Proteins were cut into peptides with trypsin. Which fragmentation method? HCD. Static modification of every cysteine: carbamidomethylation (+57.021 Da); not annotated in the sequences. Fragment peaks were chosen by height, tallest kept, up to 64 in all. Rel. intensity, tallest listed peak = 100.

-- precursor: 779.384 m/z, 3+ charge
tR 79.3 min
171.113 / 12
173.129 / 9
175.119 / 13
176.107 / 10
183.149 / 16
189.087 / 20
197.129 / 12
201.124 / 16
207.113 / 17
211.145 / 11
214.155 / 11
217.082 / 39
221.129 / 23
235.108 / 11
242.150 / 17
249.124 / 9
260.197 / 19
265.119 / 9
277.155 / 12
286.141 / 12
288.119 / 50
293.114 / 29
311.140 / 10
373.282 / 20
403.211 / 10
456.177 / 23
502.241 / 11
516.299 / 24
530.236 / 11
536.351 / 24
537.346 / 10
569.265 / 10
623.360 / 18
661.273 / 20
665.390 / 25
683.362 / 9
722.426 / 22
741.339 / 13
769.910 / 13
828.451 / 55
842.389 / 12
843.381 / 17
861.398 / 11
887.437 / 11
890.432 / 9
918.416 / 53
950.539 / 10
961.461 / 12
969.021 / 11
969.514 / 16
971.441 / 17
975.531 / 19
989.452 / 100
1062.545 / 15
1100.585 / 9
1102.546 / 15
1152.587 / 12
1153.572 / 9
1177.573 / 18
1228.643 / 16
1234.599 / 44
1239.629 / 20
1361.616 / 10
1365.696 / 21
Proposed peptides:
  FTGSHMSLGALGDSFYEYLIK (very high, 99%)
Modified residues: none
Explained intensity: 61%
Bonds covered: 15 of 20
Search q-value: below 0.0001
Order not shown by the fragments: F1-T2, G3-H5, S7-L8, I20-K21
Interpreted peaks: 171.113 is internal LG, 173.129 is internal SL-CO, 201.124 is internal SL, 207.113 is internal SF-CO, 221.129 is a2, 235.108 is internal SF, 242.150 is internal LGA, 249.124 is b2, 260.197 is y2, 265.119 is internal YE-CO, 277.155 is internal YL, 286.141 is internal LGD, 293.114 is internal YE, 311.140 is internal FY, 373.282 is y3, 456.177 is internal YEY, 502.241 is a5, 530.236 is b5, 536.351 is y4, 569.265 is internal YEYL, 661.273 is b6, 665.390 is y5, 828.451 is y6, 843.381 is b8-H2O, 861.398 is b8, 918.416 is b9, 961.461 is a10, 971.441 is b10-H2O, 975.531 is y7, 989.452 is b10, 1062.545 is y8, 1102.546 is b11, 1177.573 is y9, 1234.599 is y10, 1361.616 is b14